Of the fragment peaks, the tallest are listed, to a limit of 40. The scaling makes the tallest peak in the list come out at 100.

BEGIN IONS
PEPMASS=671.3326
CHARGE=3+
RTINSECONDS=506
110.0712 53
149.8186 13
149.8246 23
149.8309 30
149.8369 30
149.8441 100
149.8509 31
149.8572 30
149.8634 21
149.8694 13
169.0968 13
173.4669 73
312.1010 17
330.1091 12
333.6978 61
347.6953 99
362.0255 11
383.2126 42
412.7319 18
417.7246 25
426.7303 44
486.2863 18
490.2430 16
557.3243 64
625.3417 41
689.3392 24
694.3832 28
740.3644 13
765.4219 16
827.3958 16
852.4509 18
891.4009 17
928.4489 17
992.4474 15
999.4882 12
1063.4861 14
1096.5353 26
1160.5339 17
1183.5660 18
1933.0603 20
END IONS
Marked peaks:
110.0712	imm(H)
169.0968	internal-PA
347.6953	b4++
383.2126	b5++
417.7246	b6-H2O++
426.7303	b6++
486.2863	b2
490.2430	y4
557.3243	b3
625.3417	y6-CH4SO
689.3392	y6
694.3832	b4
740.3644	y7-CH4SO
765.4219	b5
827.3958	y8-CH4SO
852.4509	b6
891.4009	y8
928.4489	y9-CH4SO
992.4474	y9
999.4882	y10-CH4SO
1063.4861	y10
1096.5353	y11-CH4SO
1160.5339	y11
1183.5660	y12-CH4SO
Peptide: (+229.16)-QQAHASPATSN(+0.98)AQPM(+15.99)AR 0.95
Modified residues: a TMT 6/10/11-plex tag on the N-terminus, deamidation on N11 and oxidation on M15
Formula: C79[13C]4H135N26[15N]O29S
Theoretical neutral mass: 2010.9744 Da
Mass error: +0.8 ppm
Matched intensity: 57%
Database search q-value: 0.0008
From protein: General negative regulator of transcription subunit 4 (CTHT_0043390, G0S8U0)
Position in protein: 267-283
Protein's organism: Chaetomium thermophilum
Neutral mass: 2010.976 Da
Residues whose order the peaks leave open: Q1-Q2, S10-N11, A12-Q13, P14-R17

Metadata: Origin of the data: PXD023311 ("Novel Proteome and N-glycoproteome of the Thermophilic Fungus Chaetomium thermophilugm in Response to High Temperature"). This sample is of Thermochaetoides thermophila origin. Recorded for this sample: strain: CGMCC 3.17990; material: mycelium; medium: CCM medium; time: 3 days growth; temperature: 30, 50 and 55 °C mixed in one TMT set; fraction: 1. The digesting enzyme was trypsin. Fragmentation was carried out by HCD, with Q Exactive Plus as the instrument.